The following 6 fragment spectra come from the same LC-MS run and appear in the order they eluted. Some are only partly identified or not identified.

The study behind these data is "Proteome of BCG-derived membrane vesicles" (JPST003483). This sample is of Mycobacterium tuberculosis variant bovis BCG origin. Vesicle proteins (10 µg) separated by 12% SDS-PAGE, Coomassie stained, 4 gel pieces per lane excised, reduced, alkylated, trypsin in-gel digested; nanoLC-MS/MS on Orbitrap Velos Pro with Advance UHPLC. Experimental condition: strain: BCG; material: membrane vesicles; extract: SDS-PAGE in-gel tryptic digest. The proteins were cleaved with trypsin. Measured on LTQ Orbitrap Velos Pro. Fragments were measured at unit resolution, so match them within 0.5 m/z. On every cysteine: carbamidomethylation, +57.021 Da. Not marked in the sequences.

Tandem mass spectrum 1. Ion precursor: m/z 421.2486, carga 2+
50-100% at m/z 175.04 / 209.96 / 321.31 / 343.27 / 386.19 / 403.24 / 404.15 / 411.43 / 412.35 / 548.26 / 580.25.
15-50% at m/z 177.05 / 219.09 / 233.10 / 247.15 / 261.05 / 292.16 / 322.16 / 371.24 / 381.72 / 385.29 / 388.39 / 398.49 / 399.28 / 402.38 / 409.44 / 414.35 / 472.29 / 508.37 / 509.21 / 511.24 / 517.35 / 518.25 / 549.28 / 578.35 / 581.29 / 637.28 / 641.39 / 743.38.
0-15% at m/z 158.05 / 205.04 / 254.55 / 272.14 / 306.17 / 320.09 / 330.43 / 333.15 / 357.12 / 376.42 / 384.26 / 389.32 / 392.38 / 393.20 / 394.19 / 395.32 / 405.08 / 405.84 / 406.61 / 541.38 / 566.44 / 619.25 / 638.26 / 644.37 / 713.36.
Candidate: none found

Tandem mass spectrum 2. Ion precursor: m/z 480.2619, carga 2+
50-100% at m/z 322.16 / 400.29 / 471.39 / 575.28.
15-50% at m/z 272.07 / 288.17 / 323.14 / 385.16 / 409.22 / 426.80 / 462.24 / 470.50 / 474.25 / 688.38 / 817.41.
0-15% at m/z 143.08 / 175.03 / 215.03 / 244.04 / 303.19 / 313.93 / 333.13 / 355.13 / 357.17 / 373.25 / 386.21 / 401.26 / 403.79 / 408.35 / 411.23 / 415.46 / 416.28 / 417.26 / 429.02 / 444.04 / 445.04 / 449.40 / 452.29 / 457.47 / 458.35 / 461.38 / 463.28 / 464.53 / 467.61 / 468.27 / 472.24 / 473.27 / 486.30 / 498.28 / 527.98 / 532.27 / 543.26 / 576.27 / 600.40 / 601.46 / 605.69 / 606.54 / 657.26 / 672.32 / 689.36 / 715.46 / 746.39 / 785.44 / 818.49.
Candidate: AAEITGEIR
Chance of being right: 99%
Alternative assignments: nothing close
Formula: C40H70N12O15 | Mass error: +0.9 ppm | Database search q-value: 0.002
Peak identities: 143.08 is b2, 175.03 is y1, 244.04 is a3, 272.07 is b3, 288.17 is y2, 357.17 is a4, 385.16 is b4, 386.21 is b4 iso1, 409.22 is y7++, 417.26 is y3, 468.27 is b5-H2O, 471.39 is p-H2O++, 474.25 is y4, 486.30 is b5, 543.26 is b6, 575.28 is y5, 576.27 is y5 iso1, 672.32 is b7, 688.38 is y6, 689.36 is y6 iso1, 785.44 is b8, 817.41 is y7, 818.49 is y7 iso1

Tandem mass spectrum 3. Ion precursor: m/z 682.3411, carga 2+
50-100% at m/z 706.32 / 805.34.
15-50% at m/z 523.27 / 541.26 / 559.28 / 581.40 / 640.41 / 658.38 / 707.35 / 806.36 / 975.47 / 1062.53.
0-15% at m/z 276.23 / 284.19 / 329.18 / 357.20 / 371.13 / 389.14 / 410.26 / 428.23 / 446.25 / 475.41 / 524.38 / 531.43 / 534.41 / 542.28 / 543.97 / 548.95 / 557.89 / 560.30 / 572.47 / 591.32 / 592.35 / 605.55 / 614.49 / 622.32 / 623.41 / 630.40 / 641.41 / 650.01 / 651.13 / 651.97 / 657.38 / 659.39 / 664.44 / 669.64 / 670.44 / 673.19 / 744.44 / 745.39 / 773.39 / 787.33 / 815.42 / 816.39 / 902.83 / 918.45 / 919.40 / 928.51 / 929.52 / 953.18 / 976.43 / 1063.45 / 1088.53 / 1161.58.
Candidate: unassigned

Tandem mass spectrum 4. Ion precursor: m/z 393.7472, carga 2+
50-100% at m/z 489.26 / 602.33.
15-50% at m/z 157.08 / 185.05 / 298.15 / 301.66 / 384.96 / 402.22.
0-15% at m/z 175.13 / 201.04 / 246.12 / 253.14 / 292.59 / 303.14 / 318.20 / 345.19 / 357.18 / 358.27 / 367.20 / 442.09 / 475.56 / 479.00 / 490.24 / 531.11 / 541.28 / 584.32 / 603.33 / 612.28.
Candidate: AISGLVAR
Chance of being right: 80%
Alternative assignments: something else (20%)
Peak identities: 157.08 is a2 or y1-H2O, 175.13 is y1, 185.05 is b2, 246.12 is y2, 301.66 is y6++, 345.19 is y3, 358.27 is y7++, 384.96 is p-H2O++, 442.09 is b5, 541.28 is b6, 602.33 is y6, 603.33 is y6 iso1, 612.28 is b7

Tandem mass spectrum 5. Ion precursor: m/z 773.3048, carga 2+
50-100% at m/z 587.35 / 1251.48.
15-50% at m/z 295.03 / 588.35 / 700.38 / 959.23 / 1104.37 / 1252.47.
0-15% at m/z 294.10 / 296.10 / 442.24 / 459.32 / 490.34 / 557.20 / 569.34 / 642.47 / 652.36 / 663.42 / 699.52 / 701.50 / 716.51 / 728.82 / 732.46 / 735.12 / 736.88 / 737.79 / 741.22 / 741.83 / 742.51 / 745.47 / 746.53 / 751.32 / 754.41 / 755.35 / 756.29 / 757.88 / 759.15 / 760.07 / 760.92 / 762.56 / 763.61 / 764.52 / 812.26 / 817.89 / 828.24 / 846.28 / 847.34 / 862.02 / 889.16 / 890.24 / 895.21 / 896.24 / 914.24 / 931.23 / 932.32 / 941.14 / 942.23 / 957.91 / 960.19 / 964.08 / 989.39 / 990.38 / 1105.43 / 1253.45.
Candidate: no peptide assigned

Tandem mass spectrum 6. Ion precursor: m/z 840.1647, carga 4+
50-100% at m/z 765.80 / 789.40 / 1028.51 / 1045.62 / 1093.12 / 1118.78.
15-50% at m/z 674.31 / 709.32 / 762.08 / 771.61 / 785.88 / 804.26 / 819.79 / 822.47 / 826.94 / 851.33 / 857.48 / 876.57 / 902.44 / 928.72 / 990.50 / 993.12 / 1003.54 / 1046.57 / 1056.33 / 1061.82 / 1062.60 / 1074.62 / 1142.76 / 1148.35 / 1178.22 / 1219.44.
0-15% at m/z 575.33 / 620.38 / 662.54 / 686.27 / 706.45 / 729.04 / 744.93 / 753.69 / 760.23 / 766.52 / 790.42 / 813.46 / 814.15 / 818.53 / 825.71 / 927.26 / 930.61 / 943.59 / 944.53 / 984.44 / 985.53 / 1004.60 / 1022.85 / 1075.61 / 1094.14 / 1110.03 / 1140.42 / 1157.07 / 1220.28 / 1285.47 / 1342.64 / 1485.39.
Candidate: VLHQNPAVADPM[+15.9949]GAAFDYAAEVATIDVDALTR
Chance of being right: 99%
Alternative assignments: nothing close
Formula: C147H229N39O49S | Mass error: -1.5 ppm | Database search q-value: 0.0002
Peak identities: 575.33 is y5, 674.31 is y6, 709.32 is b14++, 744.93 is b15++, 789.40 is y7, 790.42 is y7 iso1, 818.53 is b16++, 902.44 is y8, 930.61 is b9, 985.53 is y9-H2O, 993.12 is b19++, 1003.54 is y9, 1004.60 is y9 iso1, 1028.51 is b20++, 1045.62 is b10, 1046.57 is b10 iso1, 1074.62 is y10, 1075.61 is y10 iso1, 1093.12 is b21++, 1142.76 is b22++, 1157.07 is y22++, 1178.22 is b23++, 1342.64 is b26++, 1485.39 is b29++